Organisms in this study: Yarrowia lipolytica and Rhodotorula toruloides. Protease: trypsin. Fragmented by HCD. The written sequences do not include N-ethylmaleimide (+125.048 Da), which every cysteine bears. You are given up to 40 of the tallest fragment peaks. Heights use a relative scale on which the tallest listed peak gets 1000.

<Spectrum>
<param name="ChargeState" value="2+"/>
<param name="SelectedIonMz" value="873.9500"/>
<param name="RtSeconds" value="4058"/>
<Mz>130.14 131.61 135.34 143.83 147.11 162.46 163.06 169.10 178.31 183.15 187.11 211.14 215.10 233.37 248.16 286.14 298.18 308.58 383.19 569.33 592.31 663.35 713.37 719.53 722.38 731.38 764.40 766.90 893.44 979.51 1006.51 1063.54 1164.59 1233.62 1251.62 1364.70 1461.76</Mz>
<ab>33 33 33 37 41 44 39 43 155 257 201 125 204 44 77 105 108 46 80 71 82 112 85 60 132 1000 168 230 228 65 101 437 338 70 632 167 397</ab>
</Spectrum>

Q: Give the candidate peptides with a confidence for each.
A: DVAPLSTGIETAGGVMTK
Certainty: high

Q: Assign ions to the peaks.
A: y1 (147.11); y2 (248.16); y6 (592.31); y7 (663.35); y8 (764.40); y9 (893.44); y10 (1006.51); y11 (1063.54); y12 (1164.59); y13 (1251.62); y14 (1364.70); y15 (1461.76); y15++ (731.38); y16++ (766.90); b2 (215.10); b3 (286.14); b4 (383.19); y13-H2O (1233.62); y15-H2O++ (722.38); a2 (187.11); internal AP (169.10); internal PL-CO (183.15); internal PL (211.14); internal PLS (298.18); internal PLSTGI (569.33)

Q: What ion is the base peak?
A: m/z 731.38 = y15++; the last 15 residues (PLSTGIETAGGVMTK), charge 2+.

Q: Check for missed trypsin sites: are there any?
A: The peptide contains none.

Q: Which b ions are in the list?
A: b2, b3 and b4.

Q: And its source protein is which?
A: Heat shock protein 70 family (AAT19DRAFT_9983, A0A2T0A1H5, Rhodotorula toruloides), residues 394 to 411 (not unique: other genes encoding it, 3).